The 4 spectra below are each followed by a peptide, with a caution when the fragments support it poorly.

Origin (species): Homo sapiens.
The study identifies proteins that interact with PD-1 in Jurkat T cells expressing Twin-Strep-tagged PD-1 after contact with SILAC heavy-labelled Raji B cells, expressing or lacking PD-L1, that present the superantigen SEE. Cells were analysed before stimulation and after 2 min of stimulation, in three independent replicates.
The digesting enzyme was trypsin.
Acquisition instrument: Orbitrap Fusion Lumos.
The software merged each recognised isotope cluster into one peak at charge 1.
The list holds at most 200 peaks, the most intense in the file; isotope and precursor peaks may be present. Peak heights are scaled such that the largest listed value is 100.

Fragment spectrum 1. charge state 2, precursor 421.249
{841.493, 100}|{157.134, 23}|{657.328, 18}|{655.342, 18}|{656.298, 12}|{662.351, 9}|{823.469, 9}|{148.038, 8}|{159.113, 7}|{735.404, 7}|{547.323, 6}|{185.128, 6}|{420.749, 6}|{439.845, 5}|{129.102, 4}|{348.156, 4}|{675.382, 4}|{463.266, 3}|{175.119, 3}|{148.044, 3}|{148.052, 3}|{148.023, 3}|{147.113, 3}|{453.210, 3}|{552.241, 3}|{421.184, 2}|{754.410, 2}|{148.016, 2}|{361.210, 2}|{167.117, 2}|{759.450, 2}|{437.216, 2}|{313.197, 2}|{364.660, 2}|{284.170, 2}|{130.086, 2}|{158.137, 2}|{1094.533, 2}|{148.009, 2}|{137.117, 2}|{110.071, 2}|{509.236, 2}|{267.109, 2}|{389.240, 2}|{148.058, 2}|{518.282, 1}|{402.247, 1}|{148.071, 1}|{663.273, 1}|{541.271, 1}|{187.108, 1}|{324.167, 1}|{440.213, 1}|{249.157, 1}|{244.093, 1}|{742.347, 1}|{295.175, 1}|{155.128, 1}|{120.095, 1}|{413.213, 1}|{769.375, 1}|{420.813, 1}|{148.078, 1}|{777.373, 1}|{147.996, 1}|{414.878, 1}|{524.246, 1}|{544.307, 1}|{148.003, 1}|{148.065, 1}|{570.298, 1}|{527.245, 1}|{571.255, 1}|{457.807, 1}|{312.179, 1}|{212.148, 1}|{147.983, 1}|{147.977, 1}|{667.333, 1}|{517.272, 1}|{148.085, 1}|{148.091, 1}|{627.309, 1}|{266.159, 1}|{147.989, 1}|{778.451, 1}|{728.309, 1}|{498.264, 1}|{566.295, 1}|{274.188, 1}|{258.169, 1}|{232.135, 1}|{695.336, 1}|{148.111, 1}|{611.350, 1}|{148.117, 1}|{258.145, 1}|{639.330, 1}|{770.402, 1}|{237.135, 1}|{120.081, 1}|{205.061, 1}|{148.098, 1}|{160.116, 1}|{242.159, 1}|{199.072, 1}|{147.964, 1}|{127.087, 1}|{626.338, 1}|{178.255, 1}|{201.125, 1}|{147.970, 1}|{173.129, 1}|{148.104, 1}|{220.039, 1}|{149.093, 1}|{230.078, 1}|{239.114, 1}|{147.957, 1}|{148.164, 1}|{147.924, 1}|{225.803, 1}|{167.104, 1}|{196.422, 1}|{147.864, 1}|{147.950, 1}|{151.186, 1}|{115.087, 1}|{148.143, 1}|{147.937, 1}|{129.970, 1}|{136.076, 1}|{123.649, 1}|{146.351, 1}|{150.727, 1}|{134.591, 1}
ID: R(+10)QPAPPR(+10)
ID confidence: 60%
Explained peaks: 167.117 (y1-H2O), 185.128 (y1), 232.135 (b4++), 295.175 (b2), 463.266 (b4), 547.323 (y5), 675.382 (y6), 841.493 (precursor)

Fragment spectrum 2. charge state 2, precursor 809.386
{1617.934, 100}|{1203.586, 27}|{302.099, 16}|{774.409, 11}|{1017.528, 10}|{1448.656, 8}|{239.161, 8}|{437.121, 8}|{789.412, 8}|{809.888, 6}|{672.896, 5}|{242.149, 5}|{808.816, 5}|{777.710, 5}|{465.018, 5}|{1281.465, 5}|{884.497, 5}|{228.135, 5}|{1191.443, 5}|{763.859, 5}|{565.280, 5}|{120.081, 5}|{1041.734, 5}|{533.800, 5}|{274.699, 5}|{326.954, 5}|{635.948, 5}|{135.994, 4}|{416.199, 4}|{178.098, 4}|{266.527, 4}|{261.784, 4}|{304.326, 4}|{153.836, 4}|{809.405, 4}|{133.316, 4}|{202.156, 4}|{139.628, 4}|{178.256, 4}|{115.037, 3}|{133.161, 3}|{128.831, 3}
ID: GEDIGEDLFSEALGR(+10)
ID confidence: 80%
Explained peaks: 120.081 (Imm-F), 242.149 (y2), 302.099 (b3), 565.280 (y10-NH3++), 789.412 (y7), 884.497 (y8-H2O), 1017.528 (y9), 1203.586 (y11)

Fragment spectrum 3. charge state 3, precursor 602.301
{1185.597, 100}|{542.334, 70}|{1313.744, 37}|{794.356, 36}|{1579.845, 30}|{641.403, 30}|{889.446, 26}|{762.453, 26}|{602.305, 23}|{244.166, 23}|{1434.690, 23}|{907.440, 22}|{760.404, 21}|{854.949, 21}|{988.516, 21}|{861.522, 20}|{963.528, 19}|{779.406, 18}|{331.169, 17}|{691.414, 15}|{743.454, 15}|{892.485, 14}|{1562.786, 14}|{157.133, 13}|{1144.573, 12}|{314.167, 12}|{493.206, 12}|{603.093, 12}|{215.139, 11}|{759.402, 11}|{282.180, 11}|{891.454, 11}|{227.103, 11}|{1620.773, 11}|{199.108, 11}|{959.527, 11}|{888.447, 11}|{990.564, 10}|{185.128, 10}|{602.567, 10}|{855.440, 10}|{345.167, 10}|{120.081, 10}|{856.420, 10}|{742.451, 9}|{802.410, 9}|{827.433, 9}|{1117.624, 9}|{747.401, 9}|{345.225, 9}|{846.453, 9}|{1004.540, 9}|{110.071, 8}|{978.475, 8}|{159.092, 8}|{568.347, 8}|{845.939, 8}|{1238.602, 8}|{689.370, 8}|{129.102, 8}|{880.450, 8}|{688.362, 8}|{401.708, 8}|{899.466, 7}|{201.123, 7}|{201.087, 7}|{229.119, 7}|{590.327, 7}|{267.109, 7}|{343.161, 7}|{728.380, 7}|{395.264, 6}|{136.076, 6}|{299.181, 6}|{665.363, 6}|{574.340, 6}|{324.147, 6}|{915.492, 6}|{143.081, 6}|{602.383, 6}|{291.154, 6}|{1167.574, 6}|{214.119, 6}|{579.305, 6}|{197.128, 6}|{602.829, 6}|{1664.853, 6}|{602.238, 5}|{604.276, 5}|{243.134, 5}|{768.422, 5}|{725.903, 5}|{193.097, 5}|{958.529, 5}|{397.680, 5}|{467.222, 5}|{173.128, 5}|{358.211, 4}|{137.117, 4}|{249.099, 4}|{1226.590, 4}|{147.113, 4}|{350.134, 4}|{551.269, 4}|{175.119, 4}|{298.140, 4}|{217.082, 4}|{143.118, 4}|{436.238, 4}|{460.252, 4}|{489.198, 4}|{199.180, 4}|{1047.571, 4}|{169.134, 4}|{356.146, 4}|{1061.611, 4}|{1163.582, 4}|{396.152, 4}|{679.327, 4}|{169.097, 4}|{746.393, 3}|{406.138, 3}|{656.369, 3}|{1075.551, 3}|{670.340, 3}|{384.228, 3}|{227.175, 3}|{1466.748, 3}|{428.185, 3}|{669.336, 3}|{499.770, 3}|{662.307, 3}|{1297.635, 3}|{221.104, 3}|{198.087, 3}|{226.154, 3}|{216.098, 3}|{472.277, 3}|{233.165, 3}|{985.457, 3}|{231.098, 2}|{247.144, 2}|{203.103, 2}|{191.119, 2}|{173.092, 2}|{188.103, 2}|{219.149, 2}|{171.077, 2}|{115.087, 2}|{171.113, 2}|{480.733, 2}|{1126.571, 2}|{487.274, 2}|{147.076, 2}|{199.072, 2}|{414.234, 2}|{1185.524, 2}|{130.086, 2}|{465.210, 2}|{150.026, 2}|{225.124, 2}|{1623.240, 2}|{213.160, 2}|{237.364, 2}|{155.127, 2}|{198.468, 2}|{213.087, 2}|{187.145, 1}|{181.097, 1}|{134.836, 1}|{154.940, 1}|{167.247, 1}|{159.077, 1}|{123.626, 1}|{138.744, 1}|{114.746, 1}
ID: AIWHAFTALDQDHSGK(+8)
ID confidence: 85%
Cleavages seen: 12 of 15; Protein: Switch-associated protein 70 (SWAP70, Q9UH65); Order not shown by the fragments: A1-I2, F6-T7, S14-G15
Explained peaks: 110.071 (Imm-H), 120.081 (Imm-F), 137.117 (y1-H2O), 155.127 (y1), 157.133 (a2), 159.092 (Imm-W), 185.128 (b2), 299.181 (y3), 397.680 (y7++), 436.238 (y4), 480.733 (y9-H2O++), 551.269 (y5), 579.305 (b5), 602.305 (precursor+++), 662.307 (y6-NH3), 679.327 (y6), 794.356 (y7), 880.450 (b8-H2O), 907.440 (y8), 978.475 (y9), 1126.571 (b10), 1226.590 (y11), 1297.635 (y12), 1434.690 (y13), 1620.773 (y14)

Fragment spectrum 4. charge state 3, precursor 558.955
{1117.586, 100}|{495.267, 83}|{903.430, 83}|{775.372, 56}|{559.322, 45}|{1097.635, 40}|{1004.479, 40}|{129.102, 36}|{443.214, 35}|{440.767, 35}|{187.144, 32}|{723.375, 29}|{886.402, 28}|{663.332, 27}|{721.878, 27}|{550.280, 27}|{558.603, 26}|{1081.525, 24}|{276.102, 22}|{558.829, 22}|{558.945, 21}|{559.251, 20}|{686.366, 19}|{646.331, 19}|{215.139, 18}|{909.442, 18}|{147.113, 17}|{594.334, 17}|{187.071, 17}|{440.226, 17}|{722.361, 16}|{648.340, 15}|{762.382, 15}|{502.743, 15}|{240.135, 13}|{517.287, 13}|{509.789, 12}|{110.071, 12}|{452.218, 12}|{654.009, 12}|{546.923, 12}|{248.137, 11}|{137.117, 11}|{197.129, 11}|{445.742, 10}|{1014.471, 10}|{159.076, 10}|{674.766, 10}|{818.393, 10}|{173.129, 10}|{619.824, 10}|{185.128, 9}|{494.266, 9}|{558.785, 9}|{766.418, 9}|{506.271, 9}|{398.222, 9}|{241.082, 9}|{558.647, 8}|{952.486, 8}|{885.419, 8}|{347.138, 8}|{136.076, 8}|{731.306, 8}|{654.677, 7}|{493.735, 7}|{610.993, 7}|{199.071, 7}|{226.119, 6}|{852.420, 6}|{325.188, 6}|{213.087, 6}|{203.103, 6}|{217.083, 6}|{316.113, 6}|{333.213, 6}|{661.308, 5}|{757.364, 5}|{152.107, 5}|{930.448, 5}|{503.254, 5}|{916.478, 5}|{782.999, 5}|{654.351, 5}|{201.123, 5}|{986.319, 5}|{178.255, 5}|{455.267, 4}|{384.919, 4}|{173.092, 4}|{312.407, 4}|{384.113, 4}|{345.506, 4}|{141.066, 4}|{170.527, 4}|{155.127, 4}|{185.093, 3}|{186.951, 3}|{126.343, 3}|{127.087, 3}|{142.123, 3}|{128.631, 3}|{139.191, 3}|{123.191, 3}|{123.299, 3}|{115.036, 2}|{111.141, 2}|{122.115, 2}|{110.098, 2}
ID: K(+8)AALSASEGEEVPQDK(+8)
ID confidence: 65%
Explained peaks: 137.117 (y1-H2O), 155.127 (y1), 248.137 (y4++), 495.267 (y4), 594.334 (y5), 723.375 (y6), 766.418 (b8), 852.420 (y7), 909.442 (y8), 952.486 (b10), 1081.525 (b11)